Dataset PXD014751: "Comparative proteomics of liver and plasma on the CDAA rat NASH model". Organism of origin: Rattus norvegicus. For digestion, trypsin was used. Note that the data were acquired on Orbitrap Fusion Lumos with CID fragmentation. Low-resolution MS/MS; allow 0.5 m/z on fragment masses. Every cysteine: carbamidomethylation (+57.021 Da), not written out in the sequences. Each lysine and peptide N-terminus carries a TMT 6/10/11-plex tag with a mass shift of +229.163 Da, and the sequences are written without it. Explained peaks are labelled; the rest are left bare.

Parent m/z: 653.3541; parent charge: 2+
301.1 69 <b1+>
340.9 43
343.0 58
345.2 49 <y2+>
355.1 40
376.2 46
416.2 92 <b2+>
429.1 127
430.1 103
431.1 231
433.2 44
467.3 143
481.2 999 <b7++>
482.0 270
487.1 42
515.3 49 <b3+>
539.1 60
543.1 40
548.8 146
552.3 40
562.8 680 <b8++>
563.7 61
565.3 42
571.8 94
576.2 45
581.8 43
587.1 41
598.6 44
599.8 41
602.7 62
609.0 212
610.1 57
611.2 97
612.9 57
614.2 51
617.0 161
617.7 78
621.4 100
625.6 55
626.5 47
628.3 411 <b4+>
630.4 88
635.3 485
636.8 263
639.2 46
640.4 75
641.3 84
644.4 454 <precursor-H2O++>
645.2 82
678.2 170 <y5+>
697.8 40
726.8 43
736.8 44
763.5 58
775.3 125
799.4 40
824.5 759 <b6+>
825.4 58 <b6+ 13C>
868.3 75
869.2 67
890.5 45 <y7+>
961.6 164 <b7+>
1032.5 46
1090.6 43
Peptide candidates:
1) ADVIPVHYY, 99%
Monoisotopic mass: 1304.6968 Da; Mass error: -2.4 ppm; Intensity explained: 47%; Bond coverage: 7 of 8; Source protein: Tripeptidyl-peptidase 2 (Tpp2, Q64560); Residues: 984-992; Neutral mass: 1304.694 Da; Peptide ends: one end was not made by the enzyme; Order not fixed by the main ion series: P5-V6